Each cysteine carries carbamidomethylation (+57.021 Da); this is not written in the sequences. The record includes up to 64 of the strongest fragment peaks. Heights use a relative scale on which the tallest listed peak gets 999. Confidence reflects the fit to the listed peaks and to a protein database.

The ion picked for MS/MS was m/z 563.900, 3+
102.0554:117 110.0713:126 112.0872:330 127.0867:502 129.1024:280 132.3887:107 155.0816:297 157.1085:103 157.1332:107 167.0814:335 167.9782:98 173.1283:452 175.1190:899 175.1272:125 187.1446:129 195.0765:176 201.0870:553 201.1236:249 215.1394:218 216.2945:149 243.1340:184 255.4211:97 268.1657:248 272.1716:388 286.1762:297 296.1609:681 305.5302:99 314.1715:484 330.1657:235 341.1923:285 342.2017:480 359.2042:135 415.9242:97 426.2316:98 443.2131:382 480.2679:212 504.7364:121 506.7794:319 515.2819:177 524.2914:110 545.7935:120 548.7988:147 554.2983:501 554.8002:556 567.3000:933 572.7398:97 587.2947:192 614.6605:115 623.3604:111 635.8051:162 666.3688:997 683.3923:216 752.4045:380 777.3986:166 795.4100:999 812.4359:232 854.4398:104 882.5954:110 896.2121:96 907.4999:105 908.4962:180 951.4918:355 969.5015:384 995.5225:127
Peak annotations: -
Best hit: unassigned

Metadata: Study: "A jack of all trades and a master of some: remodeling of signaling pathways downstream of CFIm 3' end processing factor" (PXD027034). Sample origin: Homo sapiens. MS instrument: Q Exactive HF.